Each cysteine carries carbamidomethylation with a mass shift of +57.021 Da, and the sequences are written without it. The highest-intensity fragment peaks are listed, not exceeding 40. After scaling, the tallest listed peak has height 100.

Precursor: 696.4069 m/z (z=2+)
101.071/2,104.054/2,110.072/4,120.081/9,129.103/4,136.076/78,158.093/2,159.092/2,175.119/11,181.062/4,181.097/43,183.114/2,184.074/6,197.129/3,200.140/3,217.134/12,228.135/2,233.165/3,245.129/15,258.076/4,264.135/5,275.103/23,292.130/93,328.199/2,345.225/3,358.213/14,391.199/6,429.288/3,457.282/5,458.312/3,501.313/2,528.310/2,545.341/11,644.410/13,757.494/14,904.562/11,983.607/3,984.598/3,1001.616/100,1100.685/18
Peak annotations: {"101.071": "imm. Q", "120.081": "imm. F", "136.076": "imm. Y", "158.093": "y1-NH3", "175.119": "y1", "197.129": "internal VP", "200.140": "internal QV-CO", "217.134": "internal PF-CO", "228.135": "internal QV", "245.129": "internal PF", "264.135": "a2", "275.103": "b2-NH3", "292.130": "b2", "328.199": "y3-NH3", "345.225": "y3", "358.213": "internal PFL", "391.199": "b3", "457.282": "internal VPFL", "458.312": "y4", "501.313": "y9++", "528.310": "y5-NH3", "545.341": "y5", "644.410": "y6", "757.494": "y7", "904.562": "y8", "983.607": "y9-H2O", "984.598": "y9-NH3", "1001.616": "y9", "1100.685": "y10"}
Suggested sequence: YQVPFLVSLGLR (0.99)
PTMs: none
Calculated monoisotopic mass: 1390.7973 Da
Backbone bonds with an ion: 9 of 11
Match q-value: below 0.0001
Source protein: Epoxide hydrolase (NCU00350, Q7RZL5)
Location: 69-80
Protein's organism: Neurospora crassa
Observed mass: 1390.799 Da
Residues the ladder does not order: Y1-Q2, G10-L11

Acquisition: The sample was sourced from Neurospora crassa. Sample conditions: strain: FGSC 2489; genotype: wild type; medium: Vogel's salts, pre-grown on 2% sucrose; treatment: D-galacturonic acid + L-rhamnose; dose: 1 mM each; time: 2 minute. Digested with trypsin. The instrument was Q Exactive.